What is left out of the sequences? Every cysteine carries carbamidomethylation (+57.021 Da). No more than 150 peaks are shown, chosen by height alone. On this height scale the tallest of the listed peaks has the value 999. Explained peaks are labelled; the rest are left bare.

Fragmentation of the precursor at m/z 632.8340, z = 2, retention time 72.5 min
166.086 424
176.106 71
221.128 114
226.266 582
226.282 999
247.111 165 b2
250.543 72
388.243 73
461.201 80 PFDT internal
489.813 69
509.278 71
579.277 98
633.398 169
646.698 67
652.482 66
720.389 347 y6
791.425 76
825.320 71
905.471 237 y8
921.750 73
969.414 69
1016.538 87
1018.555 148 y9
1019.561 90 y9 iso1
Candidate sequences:
1. VM(+15.99)IGQPFDTIK, 0.90
PTMs: oxidation on M2; Monoisotopic mass: 1263.6533 Da; Bonds covered: 3 of 10; Order taken from the database: V1-M2, G4-Q5, P6-K11

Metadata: The study covers Synechocystis sp. PCC 6803 and Chlamydomonas reinhardtii. Sample conditions: extract: co-immunoprecipitation eluate, in-gel trypsin digest. The proteins were cleaved with trypsin. Fragmentation by HCD.